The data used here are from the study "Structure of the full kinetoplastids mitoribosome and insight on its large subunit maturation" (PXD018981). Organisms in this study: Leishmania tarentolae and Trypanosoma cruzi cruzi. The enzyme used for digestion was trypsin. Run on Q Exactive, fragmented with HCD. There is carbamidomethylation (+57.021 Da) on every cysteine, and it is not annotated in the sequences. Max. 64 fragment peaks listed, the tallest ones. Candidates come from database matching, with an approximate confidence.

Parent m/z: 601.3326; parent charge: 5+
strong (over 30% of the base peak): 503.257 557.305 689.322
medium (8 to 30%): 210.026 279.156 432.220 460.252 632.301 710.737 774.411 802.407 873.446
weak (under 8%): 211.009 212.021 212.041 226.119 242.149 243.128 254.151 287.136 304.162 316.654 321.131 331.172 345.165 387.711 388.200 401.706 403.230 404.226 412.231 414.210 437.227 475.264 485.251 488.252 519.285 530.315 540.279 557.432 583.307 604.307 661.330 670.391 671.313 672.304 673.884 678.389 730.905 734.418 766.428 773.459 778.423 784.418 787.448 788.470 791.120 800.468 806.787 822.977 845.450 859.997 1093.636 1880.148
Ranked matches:
1. RSSTAEGIAPSARPFPQRPLVNLPGVER: confident, 99%
Calculated mass: 3001.6210 Da
Explained intensity: 89%
Taxon: Leishmania tarentolae
Observed mass: 3001.627 Da
Stretches of unproven order: R1-S3, S11-R13, P14-R18, P19-N22, E27-R28
Peak labels:
226.119: internal PQ
242.149: internal GIA
243.128: b5-H2O^2
254.151: internal PGV
279.156: y5^2
287.136: y2-NH3
304.162: y2
316.654: b6^2
331.172: b3
345.165: b7^2
401.706: b8^2
403.230: y3
404.226: a4
412.231: internal PSAR
414.210: b4-H2O
432.220: b4
437.227: b9^2
460.252: y4
475.264: a5
485.251: b5-H2O
503.257: b5
540.279: y5-NH3
557.305: y5
604.307: a6
632.301: b6
661.330: a7
670.391: y6
671.313: b7-H2O
678.389: y18^3
689.322: b7
710.737: y19^3
734.418: y20^3
766.428: y7-H2O
774.411: a8
778.423: b22^3
791.120: y22^3
802.407: b8
845.450: a9
859.997: y15^2
873.446: b9
1093.636: y10